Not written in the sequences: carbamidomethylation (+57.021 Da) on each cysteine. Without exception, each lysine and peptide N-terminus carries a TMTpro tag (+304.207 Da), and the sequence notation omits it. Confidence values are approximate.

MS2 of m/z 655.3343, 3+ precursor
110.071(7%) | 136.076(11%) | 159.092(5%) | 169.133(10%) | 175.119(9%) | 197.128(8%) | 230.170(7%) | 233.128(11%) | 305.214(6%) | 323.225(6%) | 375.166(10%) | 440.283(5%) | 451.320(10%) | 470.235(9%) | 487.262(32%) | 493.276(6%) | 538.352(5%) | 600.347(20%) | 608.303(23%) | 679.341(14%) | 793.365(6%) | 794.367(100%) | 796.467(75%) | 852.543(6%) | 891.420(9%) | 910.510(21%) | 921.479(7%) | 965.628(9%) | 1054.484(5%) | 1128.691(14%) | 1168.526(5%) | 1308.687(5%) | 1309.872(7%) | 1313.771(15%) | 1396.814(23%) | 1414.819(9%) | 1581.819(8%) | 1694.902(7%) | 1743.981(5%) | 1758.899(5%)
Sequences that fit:
1. GMDADPYNPVLPTNR | 0.99
Modified residues: only the fixed ones
Elemental formula: C79[13C]7H135N21[15N]2O27S
Calculated mass: 1962.9794 Da
Matched intensity: 68%
Cleavages seen: 10 of 14
Source protein: RNA polymerase II-associated protein 3 (Rpap3, Q68FQ7)
Neutral mass: 1962.981 Da
Stretches of unproven order: G1-M2, P9-V10, P12-N14
Peak identities: 794.367 is b(5), 796.467 is y(7), 487.262 is y(4), 608.303 is b(3), 910.510 is y(8), 600.347 is y(5), 679.341 is b(4), 136.076 is immonium Y, 375.166 is internal-PYN, 169.133 is internal-PV-CO, 891.420 is b(6), 470.235 is y(4)-NH3, 175.119 is y(1), 197.128 is internal-PV, 305.214 is whole tag, 493.276 is b(2), 793.365 is y(14)-NH3++, 1054.484 is b(7), 1168.526 is b(8)

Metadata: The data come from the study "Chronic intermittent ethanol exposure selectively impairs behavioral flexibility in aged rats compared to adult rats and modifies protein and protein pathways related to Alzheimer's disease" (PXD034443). Species of origin: Rattus norvegicus. Sample details: material: hippocampus; time: young adult (8 weeks old at start); tmt mix: ethanol gavage and water gavage rats; fraction: 19. Cleavage enzyme: trypsin. Measurements were performed with Q Exactive HF as the instrument.